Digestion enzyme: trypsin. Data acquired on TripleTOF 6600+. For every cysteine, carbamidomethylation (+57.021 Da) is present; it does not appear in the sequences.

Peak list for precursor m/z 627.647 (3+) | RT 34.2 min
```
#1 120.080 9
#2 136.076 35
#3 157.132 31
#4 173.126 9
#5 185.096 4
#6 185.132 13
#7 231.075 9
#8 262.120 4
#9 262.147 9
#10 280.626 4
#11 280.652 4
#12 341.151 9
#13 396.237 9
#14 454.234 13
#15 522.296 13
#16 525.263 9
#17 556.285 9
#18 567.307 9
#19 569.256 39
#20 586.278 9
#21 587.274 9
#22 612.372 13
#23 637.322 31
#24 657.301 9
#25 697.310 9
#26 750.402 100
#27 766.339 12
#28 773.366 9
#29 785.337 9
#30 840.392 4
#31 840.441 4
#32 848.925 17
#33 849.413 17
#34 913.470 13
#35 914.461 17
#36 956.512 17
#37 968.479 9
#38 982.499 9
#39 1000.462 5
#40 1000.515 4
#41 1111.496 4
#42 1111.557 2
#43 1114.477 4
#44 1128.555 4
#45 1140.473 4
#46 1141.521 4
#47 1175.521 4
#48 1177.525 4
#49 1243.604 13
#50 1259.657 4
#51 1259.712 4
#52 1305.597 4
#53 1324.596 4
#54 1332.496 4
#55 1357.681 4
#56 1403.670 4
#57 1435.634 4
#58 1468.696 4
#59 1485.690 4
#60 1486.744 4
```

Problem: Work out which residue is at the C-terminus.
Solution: K, lysine.

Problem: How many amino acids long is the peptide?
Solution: Its length is 16 residues.

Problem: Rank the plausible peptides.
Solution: AIPNELDQSYLDFLDK - very strong, 99%

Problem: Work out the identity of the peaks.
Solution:
- 120.080: imm F
- 136.076: imm Y
- 157.132: a2
- 185.132: b2
- 454.234: internal-IPNE
- 522.296: y4
- 525.263: b5
- 569.256: internal-PNELD
- 637.322: y5
- 750.402: y6
- 840.392: y14-NH3²⁺
- 913.470: y7
- 968.479: b9
- 982.499: y8-H2O
- 1000.515: y8
- 1128.555: y9
- 1243.604: y10
- 1468.696: y12-NH3
- 1485.690: y12